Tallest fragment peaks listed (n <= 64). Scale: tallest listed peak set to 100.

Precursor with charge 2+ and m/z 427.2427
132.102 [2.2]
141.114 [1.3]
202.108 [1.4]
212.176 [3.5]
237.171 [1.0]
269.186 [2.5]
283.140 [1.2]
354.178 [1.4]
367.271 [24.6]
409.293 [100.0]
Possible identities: {"APGQPGTIL": "highly likely"}
Modified residues: none
Chemical formula: C38H64N10O12
Calculated mass: 852.4705 Da
Intensity explained: 3%
Bond coverage: 2 of 8
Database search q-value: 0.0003
Protein match: Host cell factor 1 (HCFC1, P51610)
Location: 838-846
Organism: Homo sapiens
Peak labels:
132.102 [2.2] y1
141.114 [1.3] unassigned
202.108 [1.4] unassigned
212.176 [3.5] unassigned
237.171 [1.0] unassigned
269.186 [2.5] unassigned
283.140 [1.2] unassigned
354.178 [1.4] b4
367.271 [24.6] unassigned
409.293 [100.0] unassigned

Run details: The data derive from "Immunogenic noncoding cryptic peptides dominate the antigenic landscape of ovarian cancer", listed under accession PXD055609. Sampled organism(s): Homo sapiens. Tumor tissue or ascites cells lysed in detergent buffer, precleared on Protein A-Sepharose, HLA class I-peptide complexes immunoaffinity-enriched, peptides eluted with 1% TFA and C18 stage-tip purified; LC-MS/MS on Orbitrap Eclipse, searched against RNA-seq-derived noncoding database. No enzymatic digestion preceded the measurement of these peptides. The instrument in this experiment was Orbitrap Eclipse; ions were fragmented by HCD.